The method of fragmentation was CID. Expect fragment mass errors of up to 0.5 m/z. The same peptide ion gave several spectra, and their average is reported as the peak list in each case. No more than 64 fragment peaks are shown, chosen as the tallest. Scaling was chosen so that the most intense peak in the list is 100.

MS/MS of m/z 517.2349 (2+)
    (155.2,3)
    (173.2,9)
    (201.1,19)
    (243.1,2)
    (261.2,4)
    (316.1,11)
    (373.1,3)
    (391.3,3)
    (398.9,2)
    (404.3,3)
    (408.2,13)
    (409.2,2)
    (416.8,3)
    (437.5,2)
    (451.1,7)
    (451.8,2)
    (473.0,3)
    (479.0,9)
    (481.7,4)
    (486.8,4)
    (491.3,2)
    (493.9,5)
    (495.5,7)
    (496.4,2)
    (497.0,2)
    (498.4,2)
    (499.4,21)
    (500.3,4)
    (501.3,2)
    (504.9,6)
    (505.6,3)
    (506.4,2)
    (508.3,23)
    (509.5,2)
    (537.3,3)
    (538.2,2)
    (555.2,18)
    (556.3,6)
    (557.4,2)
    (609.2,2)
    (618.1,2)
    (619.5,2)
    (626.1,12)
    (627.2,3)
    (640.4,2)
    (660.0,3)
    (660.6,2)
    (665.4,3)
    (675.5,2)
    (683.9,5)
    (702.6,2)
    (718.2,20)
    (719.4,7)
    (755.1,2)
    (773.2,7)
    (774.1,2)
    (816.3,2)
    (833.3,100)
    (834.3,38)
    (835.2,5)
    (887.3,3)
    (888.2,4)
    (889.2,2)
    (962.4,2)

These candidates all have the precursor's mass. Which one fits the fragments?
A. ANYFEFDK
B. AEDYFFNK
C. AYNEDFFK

(B)

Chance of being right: 99%
Fragment ions: 173.2 a2, 201.1 b2, 261.2 y2, 316.1 b3, 408.2 y3, 409.2 y3 M+1, 451.1 a4, 479.0 b4, 481.7 y7++, 508.3 prec-H2O++, 555.2 y4, 556.3 y4 M+1, 626.1 b5, 627.2 b5 M+1, 718.2 y5, 773.2 b6, 774.1 b6 M+1, 833.3 y6, 834.3 y6 M+1, 887.3 b7, 962.4 y7